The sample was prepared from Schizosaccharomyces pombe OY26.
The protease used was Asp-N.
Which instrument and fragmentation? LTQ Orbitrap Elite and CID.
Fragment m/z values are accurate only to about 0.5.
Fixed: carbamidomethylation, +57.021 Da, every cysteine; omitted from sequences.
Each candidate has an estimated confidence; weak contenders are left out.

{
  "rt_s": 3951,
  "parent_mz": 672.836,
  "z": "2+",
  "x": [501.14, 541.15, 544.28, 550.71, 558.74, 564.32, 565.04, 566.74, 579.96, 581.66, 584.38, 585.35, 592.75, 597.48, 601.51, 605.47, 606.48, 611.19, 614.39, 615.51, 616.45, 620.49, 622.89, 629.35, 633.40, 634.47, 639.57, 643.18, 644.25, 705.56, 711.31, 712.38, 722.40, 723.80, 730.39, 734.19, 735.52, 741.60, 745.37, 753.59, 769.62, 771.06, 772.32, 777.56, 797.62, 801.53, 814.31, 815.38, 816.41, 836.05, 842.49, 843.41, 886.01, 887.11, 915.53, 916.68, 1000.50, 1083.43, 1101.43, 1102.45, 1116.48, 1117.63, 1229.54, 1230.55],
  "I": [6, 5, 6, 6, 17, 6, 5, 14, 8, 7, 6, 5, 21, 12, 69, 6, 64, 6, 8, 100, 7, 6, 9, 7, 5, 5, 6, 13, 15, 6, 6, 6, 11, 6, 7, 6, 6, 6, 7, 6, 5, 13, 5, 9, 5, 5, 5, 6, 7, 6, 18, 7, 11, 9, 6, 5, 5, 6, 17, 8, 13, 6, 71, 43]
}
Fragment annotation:
mz,ion
1229.54,y13 or b13
606.48,y13-18^2+ or b13-18^2+
558.74,b12^2+
1116.48,b12
629.35,b7
730.39,b8
544.28,y5
1117.63,b12 iso1
541.15,b6-17
801.53,b9
Top candidate: DAKVGSATAEEGIP
Confidence in the match: very strong, 98%
Alternative assignments: none close
Formula: C56H93N15O23
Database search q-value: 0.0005
Protein: Phosphoglycerate kinase (pgk1, O60101)
Location: 292-305
Organism: Schizosaccharomyces pombe
Residues the ladder does not order: D1-A7, E10-G12, I13-P14